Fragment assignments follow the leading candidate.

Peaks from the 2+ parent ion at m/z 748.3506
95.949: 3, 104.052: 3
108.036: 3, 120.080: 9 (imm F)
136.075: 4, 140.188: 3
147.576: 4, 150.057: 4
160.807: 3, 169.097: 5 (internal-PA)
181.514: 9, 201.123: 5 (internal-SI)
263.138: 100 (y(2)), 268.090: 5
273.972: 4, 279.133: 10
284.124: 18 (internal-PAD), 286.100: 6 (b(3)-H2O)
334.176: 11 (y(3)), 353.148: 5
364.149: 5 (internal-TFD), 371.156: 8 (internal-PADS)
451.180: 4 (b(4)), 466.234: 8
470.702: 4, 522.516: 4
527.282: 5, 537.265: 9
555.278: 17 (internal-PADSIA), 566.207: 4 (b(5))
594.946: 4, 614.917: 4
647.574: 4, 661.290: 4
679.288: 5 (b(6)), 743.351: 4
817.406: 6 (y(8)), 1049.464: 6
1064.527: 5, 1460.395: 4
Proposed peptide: DSTFDLPADSIAPF
Certainty: high, 90%
Calculated monoisotopic mass: 1494.6878 Da; Error: -0.8 ppm; Explained intensity: 62%; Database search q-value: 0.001; Observed mass: 1494.687 Da

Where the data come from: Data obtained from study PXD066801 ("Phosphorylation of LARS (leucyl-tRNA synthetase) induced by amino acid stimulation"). Source organism: Homo sapiens. Conditions of this sample: strain: HEK293T; material: cells; genotype: overexpression of FLAG-tagged LARS; extract: anti-FLAG affinity purification, in-gel digest of LARS band. Digestion enzyme: trypsin. Measured on Orbitrap Eclipse.